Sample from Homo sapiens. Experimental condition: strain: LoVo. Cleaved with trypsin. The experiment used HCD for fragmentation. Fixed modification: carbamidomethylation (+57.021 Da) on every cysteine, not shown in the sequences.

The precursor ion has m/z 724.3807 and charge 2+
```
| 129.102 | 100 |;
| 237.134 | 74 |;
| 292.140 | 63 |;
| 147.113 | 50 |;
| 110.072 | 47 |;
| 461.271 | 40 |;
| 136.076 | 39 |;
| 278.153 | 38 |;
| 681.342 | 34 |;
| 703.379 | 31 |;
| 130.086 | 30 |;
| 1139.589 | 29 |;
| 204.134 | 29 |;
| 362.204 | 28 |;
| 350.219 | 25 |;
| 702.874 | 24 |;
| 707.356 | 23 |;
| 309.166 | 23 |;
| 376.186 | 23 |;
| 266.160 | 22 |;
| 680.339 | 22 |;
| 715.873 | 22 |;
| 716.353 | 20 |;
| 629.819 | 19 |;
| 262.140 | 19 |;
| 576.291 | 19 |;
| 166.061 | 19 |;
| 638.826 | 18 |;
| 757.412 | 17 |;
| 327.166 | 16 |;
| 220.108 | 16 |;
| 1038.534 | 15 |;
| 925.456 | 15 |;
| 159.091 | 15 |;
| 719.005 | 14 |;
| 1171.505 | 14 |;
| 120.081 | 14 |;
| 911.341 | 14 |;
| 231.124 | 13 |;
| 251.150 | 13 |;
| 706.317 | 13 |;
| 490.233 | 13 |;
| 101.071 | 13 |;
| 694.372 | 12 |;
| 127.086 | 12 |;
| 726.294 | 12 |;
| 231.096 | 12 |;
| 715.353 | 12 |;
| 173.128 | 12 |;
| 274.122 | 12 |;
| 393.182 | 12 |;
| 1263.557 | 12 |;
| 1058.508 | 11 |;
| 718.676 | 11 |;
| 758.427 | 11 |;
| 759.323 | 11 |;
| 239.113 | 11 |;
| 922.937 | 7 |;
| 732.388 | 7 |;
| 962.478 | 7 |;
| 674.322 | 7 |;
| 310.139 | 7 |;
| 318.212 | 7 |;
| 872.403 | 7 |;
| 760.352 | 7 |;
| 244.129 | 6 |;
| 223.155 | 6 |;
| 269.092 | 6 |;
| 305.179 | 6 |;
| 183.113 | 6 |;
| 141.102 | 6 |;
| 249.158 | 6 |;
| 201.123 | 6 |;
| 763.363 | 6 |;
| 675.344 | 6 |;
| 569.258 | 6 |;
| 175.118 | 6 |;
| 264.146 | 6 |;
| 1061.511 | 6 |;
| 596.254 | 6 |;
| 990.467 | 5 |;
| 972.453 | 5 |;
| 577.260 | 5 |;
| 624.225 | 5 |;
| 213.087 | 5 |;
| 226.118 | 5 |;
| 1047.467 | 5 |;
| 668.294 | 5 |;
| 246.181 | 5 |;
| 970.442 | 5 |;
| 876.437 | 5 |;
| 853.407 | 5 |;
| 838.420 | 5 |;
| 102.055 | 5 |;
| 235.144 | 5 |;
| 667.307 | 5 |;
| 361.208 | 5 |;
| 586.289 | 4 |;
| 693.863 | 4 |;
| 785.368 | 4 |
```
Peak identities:
110.072	imm(H)
129.102	y1-H2O
130.086	y1-NH3
136.076	imm(Y)
147.113	y1
204.134	y2
292.140	b2-NH3
305.179	y3
309.166	b2
362.204	y4
393.182	b3-NH3
461.271	y5
576.291	y6
629.819	y12-H2O(2+)
638.826	y12(2+)
715.873	precursor-NH3(2+)
838.420	y8
925.456	y9
970.442	b8-NH3
1038.534	y10
1139.589	y11
Best candidate: (+43.01)-KHTLSYVDVGTGK 0.99
Chemical formula: C63H102N18O21 | Calculated monoisotopic mass: 1446.7467 Da | Mass error: +0.1 ppm | Cleavages seen: 11 of 12 | Protein's organism: Homo sapiens | Precursor neutral mass: 1446.747 Da | Stretches of unproven order: Y6-V7